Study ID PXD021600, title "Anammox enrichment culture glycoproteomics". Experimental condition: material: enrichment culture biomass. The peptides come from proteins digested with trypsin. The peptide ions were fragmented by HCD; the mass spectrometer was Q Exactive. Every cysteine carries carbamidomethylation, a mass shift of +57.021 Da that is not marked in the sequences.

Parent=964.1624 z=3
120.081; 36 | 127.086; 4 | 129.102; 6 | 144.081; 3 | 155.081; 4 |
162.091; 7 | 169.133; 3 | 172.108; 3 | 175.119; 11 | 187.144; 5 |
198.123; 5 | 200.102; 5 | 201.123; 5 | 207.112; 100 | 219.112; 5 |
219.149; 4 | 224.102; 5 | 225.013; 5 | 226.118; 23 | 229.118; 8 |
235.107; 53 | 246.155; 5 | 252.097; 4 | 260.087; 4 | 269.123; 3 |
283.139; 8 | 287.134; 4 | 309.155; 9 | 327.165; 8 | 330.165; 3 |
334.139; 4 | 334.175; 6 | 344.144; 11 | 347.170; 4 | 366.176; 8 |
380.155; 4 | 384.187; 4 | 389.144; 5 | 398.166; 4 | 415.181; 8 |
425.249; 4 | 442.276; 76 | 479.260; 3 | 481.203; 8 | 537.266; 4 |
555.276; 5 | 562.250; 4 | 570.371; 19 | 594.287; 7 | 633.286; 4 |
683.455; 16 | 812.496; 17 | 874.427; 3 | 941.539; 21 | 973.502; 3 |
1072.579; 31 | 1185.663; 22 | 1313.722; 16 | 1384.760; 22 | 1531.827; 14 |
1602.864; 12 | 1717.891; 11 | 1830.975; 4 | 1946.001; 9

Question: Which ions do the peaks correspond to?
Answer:
120.08  immonium F
127.09  int. GP-CO
155.08  int. GP
172.11  int. AQ-CO
175.12  y1+
198.12  int. PQ-CO
200.10  int. AQ
201.12  int. ID-CO
207.11  a2+
219.11  int. AF
226.12  int. PQ
229.12  int. ID
235.11  b2+
246.16  y2+
283.14  int. GPQ
309.16  int. PQT-H2O
327.17  int. PQT
330.17  int. TID
334.14  int. DAF
334.18  b3+
344.14  int. DLD
347.17  int. FAQ
384.19  int. GPQT
398.17  int. DGPQ
415.18  int. DLDA
425.25  y4-NH3+
442.28  y4+
555.28  int. PQTID
570.37  y5+
683.46  y6+
812.50  y7+
941.54  y8+
973.50  y17++
1072.58  y9+
1185.66  y10+
1313.72  y11+
1384.76  y12+
1531.83  y13+
1602.86  y14+
1717.89  y15+
1830.98  y16+
1946.00  y17+

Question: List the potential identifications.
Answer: SFVDGPQTIDLDAFAQLMEELKPVAR
Match confidence: 99%
Also possible: -

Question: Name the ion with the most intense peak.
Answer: The ion a2+ gives the peak at m/z 207.112; it corresponds to the first 2 residues (SF), charge 1+, minus CO.